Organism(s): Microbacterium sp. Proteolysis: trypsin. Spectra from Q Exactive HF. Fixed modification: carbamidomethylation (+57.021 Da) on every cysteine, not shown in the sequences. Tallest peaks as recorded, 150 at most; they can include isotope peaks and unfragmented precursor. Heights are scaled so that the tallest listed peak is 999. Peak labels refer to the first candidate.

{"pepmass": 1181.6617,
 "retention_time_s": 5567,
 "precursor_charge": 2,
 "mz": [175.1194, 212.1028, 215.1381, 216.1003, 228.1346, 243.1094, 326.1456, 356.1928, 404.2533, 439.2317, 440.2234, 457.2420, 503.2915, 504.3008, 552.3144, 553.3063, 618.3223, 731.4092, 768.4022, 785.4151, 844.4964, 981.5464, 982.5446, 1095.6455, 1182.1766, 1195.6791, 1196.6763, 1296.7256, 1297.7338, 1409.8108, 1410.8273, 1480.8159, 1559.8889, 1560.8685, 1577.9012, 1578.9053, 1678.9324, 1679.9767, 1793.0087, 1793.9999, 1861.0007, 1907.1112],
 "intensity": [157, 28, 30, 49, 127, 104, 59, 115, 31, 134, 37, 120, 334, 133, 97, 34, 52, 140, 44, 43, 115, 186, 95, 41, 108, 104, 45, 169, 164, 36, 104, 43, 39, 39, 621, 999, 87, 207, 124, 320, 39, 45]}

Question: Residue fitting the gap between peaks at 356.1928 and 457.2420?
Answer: Observed difference: 101.0492. Matching residue: threonine (T). Residue mass: 101.0477.

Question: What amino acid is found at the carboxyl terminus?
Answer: The residue is arginine (R).

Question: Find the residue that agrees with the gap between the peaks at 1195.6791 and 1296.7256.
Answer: The residue matching the gap of 101.0465 is threonine (T), residue mass 101.0477.

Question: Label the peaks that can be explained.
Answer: y1 (175.1194) | y4 (503.2915) | y5 (618.3223) | y6 (731.4092) | y7 (844.4964) | y8 (981.5464) | y10 (1195.6791) | y11 (1296.7256) | y12 (1409.8108) | y14 (1577.9012) | y15 (1678.9324) | y16 (1793.0087) | b2 (228.1346) | b3 (356.1928) | b4 (457.2420) | b7 (785.4151) | y14-H2O (1559.8889) | y14-NH3 (1560.8685) | b4-H2O (439.2317) | b5-H2O (552.3144) | b5-NH3 (553.3063) | internal TL (215.1381) | internal NQ (243.1094) | y8+i (982.5446) | y10+i (1196.6763) | y11+i (1297.7338) | y14+i (1578.9053)

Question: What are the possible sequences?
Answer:
1. LNQTLNTPALTTLHLLDSQLR, probability 0.99

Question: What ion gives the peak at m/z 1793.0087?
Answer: That peak, m/z 1793.0087, is y16: the last 16 residues (NTPALTTLHLLDSQLR), charge 1+.

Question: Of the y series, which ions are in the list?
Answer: y1, y4, y5, y6, y7, y8, y10, y11, y12, y14, y15 and y16.

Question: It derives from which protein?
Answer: Phosphoserine transaminase (serC, A0ACD4B3U8, Microbacterium maritypicum), residues 238 to 258 (not unique: other genes encoding it, 1).

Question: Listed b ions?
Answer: b2, b3, b4 and b7.